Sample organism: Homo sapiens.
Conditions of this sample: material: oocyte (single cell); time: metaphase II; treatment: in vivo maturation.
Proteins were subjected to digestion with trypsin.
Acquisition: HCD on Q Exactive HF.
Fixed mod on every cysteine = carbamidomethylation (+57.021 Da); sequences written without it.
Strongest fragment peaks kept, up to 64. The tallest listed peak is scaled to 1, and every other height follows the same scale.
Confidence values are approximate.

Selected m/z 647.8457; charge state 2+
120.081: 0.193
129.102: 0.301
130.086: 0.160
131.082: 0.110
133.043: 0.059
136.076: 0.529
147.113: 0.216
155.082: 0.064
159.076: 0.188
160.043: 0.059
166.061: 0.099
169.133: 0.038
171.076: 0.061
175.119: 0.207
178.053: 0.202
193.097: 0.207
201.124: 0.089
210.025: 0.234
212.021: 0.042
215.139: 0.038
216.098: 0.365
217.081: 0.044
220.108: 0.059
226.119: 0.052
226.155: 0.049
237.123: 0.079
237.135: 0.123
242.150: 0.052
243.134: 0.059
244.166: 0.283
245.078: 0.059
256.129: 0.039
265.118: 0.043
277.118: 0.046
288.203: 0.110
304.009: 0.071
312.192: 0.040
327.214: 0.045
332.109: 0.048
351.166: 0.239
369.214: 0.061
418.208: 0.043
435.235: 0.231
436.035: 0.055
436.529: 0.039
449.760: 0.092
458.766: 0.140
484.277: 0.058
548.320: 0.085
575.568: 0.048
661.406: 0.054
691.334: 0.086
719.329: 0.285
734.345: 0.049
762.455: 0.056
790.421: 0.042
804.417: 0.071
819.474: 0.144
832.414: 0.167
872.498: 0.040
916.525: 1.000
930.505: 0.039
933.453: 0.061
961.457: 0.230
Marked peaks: {"a2+": 131.082, "imm Y": 136.076, "b2+": 159.076, "y1+": 175.119, "b3+": 216.098, "internal-PGT": 256.129, "internal-PGTL": 369.214, "y3-NH3+": 418.208, "y3+": 435.235, "y8-H2O++": 449.760, "y8++": 458.766, "y4+": 548.320, "y5+": 661.406, "y6+": 762.455, "y7+": 819.474, "y8+": 916.525}
Top hit: SAGYPGTLIPYR
Certainty: 0.99
Molecular formula: C60H91N15O17
Calculated mass: 1293.6717 Da
Precursor error: +3.9 ppm
Intensity explained: 41%
Bonds covered: 9 of 11
Species: Homo sapiens
Order taken from the database: S1-A2, P10-Y11